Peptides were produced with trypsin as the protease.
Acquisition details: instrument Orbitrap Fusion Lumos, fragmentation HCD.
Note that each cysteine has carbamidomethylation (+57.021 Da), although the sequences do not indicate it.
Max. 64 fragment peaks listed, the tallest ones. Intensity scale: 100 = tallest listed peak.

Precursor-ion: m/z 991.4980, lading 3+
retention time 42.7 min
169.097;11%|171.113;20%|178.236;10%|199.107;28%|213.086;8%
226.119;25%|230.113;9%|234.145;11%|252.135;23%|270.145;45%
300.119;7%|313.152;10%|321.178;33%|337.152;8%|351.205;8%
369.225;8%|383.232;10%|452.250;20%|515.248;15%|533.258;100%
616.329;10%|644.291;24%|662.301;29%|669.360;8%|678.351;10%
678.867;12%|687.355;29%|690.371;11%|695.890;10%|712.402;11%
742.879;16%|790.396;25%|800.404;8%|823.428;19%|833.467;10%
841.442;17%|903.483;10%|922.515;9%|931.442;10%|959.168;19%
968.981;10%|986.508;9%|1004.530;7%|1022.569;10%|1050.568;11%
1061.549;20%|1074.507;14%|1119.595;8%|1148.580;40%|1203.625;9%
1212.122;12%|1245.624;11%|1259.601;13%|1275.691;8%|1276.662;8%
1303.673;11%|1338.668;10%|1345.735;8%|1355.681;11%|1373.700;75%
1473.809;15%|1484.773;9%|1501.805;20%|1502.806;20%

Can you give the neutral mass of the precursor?
It comes to 2971.472 Da, via (m/z − 1.00728) × 3.

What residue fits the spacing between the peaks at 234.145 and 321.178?
A gap of 87.033 fits serine (S), residue mass 87.032.

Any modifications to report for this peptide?
Yes - phosphorylation on S5.

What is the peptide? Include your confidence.
TPALS[Phospho]PQRPLTTQQPQSGTLKEPDSSK, 99%

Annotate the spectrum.
y5 = 533.258 | y13 = 1373.700 | b3 = 270.145 | y11 = 1148.580 | y3 = 321.178 | y13^2 = 687.355 | y6 = 662.301 | b2 = 199.107 | int(PQ) = 226.119 | y7 = 790.396 | y6-H2O = 644.291 | b3-H2O = 252.135 | y10 = 1061.549 | a2 = 171.113 | y8^2 = 452.250 | b14-H3PO4 isotope = 1502.806 | b14-H3PO4 = 1501.805 | y14-NH3^2 = 742.879 | y5-H2O = 515.248 | y12-NH3 = 1259.601 | y22^2 = 1212.122 | int(PA) = 169.097 | y13-H2O = 1355.681 | y2 = 234.145 | b4 = 383.232 | b8 = 931.442 | int(PQS) = 313.152 | y13-H2O^2 = 678.351 | b8-H3PO4 = 833.467 | y8 = 903.483 | y22-NH3^2 = 1203.625 | y9-H2O = 986.508 | int(TQ) = 230.113 | int(PD) = 213.086 | b14^2 = 800.404 | y12 = 1276.662 | int(PLTTQQ) = 669.360 | int(PDS) = 300.119 | y9 = 1004.530

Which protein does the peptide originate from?
Synapsin-2 (Syn2, Q64332), residues 422 to 448.

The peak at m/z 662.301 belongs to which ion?
At m/z 662.301: y6, corresponding to the last 6 residues (EPDSSK), charge 1+.

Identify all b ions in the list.
b2, b3, b4, b8 and b14.

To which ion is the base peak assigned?
m/z 533.258 is assigned as y5, that is, the last 5 residues (PDSSK), charge 1+.